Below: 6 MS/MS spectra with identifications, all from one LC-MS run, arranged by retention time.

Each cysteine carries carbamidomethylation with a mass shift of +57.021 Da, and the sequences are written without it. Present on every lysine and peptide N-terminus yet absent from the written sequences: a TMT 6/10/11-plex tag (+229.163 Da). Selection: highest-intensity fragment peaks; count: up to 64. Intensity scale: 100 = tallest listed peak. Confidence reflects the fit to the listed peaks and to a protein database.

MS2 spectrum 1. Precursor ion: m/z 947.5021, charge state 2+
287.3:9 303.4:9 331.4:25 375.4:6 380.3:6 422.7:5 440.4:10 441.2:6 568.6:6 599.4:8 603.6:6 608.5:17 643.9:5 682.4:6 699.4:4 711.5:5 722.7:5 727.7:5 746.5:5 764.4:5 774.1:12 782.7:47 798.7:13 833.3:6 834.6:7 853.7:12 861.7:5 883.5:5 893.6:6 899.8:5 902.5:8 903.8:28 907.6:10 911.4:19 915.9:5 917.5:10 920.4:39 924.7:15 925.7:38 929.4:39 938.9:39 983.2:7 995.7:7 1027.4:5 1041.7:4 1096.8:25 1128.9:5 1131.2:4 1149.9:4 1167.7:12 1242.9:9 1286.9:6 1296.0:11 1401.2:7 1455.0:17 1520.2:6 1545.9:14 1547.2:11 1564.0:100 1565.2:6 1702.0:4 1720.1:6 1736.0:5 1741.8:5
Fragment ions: 440.4 = y4, 608.5 = y6, 853.7 = y9, 924.7 = y10, 995.7 = y11, 1096.8 = y12, 1167.7 = y13, 1296.0 = y14, 1564.0 = y17, 782.7 = y17 2+, 331.4 = b1, 599.4 = b4, 727.7 = b5, 798.7 = b6, 899.8 = b7, 1041.7 = b9, 1128.9 = b10, 1286.9 = b12, 1455.0 = b14, 1720.1 = b17, 907.6 = y10-NH3, 1149.9 = y13-H2O, 1702.0 = b17-H2O, 303.4 = a1, 938.9 = prec-H2O 2+, 1565.2 = y17 13C
Assignment: TPGNQATAASGTPAPPAR
P(correct): 0.99
Elemental formula: C77[13C]4H133N24[15N]O27
Intensity explained: 53%

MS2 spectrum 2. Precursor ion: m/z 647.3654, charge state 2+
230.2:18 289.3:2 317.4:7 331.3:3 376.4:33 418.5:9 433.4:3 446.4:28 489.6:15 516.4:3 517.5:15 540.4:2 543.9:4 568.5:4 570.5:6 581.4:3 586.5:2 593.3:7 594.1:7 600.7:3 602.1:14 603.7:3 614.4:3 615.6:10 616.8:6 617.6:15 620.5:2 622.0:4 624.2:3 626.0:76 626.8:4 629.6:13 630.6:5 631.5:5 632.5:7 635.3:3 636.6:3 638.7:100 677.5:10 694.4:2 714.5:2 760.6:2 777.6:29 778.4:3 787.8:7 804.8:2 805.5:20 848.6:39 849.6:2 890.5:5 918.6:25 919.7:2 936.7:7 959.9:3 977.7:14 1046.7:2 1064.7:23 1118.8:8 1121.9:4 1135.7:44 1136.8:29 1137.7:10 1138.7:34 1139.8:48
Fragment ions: 376.4 = y1, 617.6 = y3, 777.6 = y4, 848.6 = y5, 977.7 = y6, 317.4 = b1, 446.4 = b2, 517.5 = b3, 677.5 = b4, 805.5 = b5, 918.6 = b6, 760.6 = y4-NH3, 289.3 = a1, 418.5 = a2, 489.6 = y2 or y6 2+, 638.7 = prec-H2O 2+, 849.6 = y5 13C, 919.7 = b6 13C
Assignment: SEACQLK
P(correct): 0.99
Elemental formula: C49[13C]8H98N12[15N]2O17S
Intensity explained: 44%

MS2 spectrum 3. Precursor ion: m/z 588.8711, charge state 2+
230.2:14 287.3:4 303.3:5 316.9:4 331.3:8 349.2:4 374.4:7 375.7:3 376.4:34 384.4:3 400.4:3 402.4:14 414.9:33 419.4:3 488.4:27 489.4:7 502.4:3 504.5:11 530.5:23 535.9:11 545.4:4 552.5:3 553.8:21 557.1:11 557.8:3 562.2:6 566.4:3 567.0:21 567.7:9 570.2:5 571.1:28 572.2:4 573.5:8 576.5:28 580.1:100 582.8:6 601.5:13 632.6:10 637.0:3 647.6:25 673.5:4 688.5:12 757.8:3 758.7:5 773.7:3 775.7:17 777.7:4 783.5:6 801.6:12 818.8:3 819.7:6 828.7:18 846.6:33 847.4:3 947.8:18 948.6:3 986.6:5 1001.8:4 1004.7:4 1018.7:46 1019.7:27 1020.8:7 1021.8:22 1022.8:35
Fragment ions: 376.4 = y1, 489.4 = y2, 576.5 = y3, 647.6 = y4, 775.7 = y5, 846.6 = y6, 331.3 = b1, 402.4 = b2, 530.5 = b3, 601.5 = b4, 688.5 = b5, 801.6 = b6, 828.7 = y6-H2O, 414.9 = y6-H2O 2+, 384.4 = b2-H2O, 783.5 = b6-H2O, 303.3 = a1, 374.4 = a2, 502.4 = a3, 573.5 = a4, 580.1 = prec-H2O 2+
Assignment: TAQASLK
P(correct): 0.99
Elemental formula: C46[13C]8H95N11[15N]2O15
Intensity explained: 49%

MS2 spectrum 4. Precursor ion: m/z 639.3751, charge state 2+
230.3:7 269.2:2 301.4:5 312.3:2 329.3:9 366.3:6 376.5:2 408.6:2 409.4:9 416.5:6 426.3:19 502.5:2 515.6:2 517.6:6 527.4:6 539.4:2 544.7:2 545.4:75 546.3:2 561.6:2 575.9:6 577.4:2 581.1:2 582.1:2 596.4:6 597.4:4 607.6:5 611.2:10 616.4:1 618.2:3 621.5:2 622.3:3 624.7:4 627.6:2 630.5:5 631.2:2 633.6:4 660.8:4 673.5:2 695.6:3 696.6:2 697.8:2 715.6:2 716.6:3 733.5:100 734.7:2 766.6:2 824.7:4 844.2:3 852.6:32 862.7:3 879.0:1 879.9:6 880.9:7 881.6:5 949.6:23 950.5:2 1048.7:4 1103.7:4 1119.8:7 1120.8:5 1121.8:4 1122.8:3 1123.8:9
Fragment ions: 426.3 = y4, 539.4 = y5, 733.5 = y7, 416.5 = b2, 545.4 = b3, 852.6 = b6, 1103.7 = b9, 409.4 = y4-NH3, 527.4 = b3-H2O, 301.4 = a1, 517.6 = a3, 329.3 = b1 or y3, 949.6 = y9 or b7, 630.5 = prec-H2O 2+, 546.3 = b3 13C, 734.7 = y7 13C
Assignment: VSEPPLPPGR
P(correct): 0.99
Elemental formula: C55[13C]4H97N14[15N]O16
Intensity explained: 64%

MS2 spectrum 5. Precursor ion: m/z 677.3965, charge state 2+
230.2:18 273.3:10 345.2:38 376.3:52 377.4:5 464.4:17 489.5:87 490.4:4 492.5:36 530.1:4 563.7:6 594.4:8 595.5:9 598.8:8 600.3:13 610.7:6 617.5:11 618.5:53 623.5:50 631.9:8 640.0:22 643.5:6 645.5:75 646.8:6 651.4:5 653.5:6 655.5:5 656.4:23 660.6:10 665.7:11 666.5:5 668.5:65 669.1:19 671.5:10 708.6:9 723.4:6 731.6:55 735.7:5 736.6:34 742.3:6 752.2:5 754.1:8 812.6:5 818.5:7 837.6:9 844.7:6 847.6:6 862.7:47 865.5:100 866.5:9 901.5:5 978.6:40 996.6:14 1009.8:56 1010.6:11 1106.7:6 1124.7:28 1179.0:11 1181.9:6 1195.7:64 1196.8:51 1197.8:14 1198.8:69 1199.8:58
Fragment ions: 376.3 = y1, 489.5 = y2, 618.5 = y3, 731.6 = y4, 862.7 = y5, 1009.8 = y6, 345.2 = b1, 492.5 = b2, 623.5 = b3, 736.6 = b4, 865.5 = b5, 978.6 = b6, 844.7 = y5-H2O, 847.6 = b5-H2O, 464.4 = a2, 595.5 = a3, 708.6 = a4, 837.6 = a5, 668.5 = prec-H2O 2+, 377.4 = y1 13C, 490.4 = y2 13C, 866.5 = b5 13C, 1010.6 = y6 13C
Assignment: DFMLELK
P(correct): 0.99
Elemental formula: C57[13C]8H106N10[15N]2O16S
Intensity explained: 55%

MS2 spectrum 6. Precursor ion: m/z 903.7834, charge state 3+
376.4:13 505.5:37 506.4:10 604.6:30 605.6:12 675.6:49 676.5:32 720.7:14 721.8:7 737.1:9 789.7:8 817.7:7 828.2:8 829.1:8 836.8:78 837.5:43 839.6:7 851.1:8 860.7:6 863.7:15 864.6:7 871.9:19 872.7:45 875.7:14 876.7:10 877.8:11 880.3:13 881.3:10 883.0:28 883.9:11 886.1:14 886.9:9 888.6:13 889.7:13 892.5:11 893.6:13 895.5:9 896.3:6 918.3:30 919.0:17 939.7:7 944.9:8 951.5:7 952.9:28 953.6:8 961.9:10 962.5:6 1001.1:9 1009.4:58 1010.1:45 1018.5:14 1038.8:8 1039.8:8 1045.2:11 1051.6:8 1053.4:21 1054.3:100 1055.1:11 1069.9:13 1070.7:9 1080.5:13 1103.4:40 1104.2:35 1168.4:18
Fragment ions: 376.4 = y1, 505.5 = y2, 604.6 = y3, 675.6 = y4, 875.7 = y6, 1038.8 = y7, 720.7 = b4, 737.1 = b10 2+, 836.8 = b12 2+, 918.3 = b13 2+, 961.9 = b14 2+, 1103.4 = b17 2+, 877.8 = y13-H2O 2+, 1051.6 = b7-H2O, 506.4 = y2 13C, 605.6 = y3 13C, 721.8 = b4 13C
Assignment: LDYVSMMCNEQAYSIAVEK
P(correct): 0.90
Elemental formula: C112[13C]8H191N25[15N]2O37S3
Intensity explained: 32%

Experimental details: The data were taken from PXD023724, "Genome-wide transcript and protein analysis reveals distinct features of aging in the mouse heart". In terms of species, the sample is from Mus musculus. Sample conditions: strain: Diversity Outbred; material: heart; mixed in run: 10 mice of ages 6, 12 and 18 months, both sexes. The peptides come from proteins digested with trypsin. These are CID spectra acquired on Orbitrap Fusion. MS2 resolution: low (0.5 m/z tolerance).